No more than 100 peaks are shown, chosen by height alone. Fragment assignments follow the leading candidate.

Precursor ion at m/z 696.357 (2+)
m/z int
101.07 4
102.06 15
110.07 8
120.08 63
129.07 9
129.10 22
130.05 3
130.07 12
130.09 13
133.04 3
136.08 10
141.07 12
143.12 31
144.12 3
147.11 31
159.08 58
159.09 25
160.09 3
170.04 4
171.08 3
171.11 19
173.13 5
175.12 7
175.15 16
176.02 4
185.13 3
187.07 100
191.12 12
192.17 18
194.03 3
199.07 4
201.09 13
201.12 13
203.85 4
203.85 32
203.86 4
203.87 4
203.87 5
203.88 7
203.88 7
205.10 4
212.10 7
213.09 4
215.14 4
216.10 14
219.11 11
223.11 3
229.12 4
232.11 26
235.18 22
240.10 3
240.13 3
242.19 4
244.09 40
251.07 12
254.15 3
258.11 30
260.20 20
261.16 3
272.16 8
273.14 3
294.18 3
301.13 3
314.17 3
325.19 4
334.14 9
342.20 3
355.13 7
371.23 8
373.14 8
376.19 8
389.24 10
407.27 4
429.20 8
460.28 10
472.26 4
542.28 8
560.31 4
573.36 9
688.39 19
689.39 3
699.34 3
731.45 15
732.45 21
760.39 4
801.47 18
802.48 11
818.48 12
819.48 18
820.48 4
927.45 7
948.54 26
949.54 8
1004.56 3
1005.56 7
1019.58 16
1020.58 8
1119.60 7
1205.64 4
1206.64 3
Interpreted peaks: [(101.07, "internal AG-28"), (102.06, "imm. E"), (120.08, "imm. F"), (129.07, "internal AG"), (129.10, "y1-18"), (130.09, "y1-17"), (147.11, "y1"), (159.08, "a2"), (185.13, "internal LA"), (187.07, "b2"), (191.12, "internal AF-28"), (201.09, "internal EA"), (201.12, "internal LD-28"), (216.10, "a3"), (219.11, "internal AF"), (229.12, "internal LD"), (240.10, "internal AGE-18"), (242.19, "y2-18"), (244.09, "b3"), (258.11, "internal AGE"), (260.20, "y2"), (261.16, "internal FL"), (314.17, "internal LAE"), (342.20, "internal LDL"), (355.13, "b4-18"), (371.23, "y3-18"), (373.14, "b4"), (376.19, "internal FLD"), (389.24, "y3"), (429.20, "internal DLAE"), (460.28, "y4"), (573.36, "y5"), (688.39, "y6"), (689.39, "y6 M+1"), (801.47, "y7"), (802.48, "y7 M+1"), (948.54, "y8"), (949.54, "y8 M+1"), (1019.58, "y9"), (1020.58, "y9 M+1"), (1205.64, "y11"), (1206.64, "y11 M+1")]
Best candidate: DAGEAFLDLAEIK
Estimated confidence: 99%
Mods: none
Molecular formula: C62H98N14O22
Intensity explained: 58%
Backbone bonds with an ion: 11 of 12
Another precursor seems to contribute: GLTNWSPNLFLK (2+), giving b2 171.11, b3 272.16, y3 407.27, y6 731.45, y7 818.48, y8 1004.56

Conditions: Digestion protease: trypsin. Recorded on Q Exactive.